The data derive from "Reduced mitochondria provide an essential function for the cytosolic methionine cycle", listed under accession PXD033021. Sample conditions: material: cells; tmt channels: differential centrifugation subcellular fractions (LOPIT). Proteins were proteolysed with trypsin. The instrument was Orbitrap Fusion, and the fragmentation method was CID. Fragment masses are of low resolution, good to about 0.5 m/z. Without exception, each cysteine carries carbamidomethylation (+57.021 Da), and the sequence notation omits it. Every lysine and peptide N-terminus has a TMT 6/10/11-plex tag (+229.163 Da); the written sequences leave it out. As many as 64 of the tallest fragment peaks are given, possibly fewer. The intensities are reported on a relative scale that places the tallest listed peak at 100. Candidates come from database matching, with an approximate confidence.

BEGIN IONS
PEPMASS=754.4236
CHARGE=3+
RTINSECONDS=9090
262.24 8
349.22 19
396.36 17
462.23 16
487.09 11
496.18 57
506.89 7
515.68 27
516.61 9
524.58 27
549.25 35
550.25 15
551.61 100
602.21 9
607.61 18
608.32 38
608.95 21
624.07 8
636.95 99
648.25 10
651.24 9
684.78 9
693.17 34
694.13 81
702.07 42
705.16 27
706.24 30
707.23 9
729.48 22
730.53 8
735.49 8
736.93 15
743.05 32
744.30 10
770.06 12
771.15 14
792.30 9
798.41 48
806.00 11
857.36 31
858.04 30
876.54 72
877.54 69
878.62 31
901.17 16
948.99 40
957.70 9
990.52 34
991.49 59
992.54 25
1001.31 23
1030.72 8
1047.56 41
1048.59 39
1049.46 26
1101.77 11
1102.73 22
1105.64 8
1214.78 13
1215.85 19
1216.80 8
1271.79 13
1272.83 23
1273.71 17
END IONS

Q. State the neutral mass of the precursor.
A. That works out to 2260.249 Da: (m/z − 1.00728) × 3.

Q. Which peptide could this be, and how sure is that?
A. LCLLFPGALGPTSGVSISSR
Probability correct: 0.99

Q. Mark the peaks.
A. 262.24 y2, 349.22 y3, 462.23 y4, 496.18 y10^2, 524.58 y11^2, 549.25 y5, 550.25 y5 M+1, 648.25 y6, 693.17 y15^2, 729.48 b4, 730.53 b4 M+1, 735.49 b12^2, 770.06 b13-18^2, 792.30 y8, 798.41 b14-18^2, 857.36 b15^2, 876.54 b5, 990.52 y10, 991.49 b18-18^2, 1030.72 b7, 1047.56 y11, 1101.77 b8, 1214.78 b9, 1271.79 b10

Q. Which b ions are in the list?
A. b4, b5, b7, b8, b9, b10, b12 and b15.

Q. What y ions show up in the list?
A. y2, y3, y4, y5, y6, y8, y10, y11 and y15.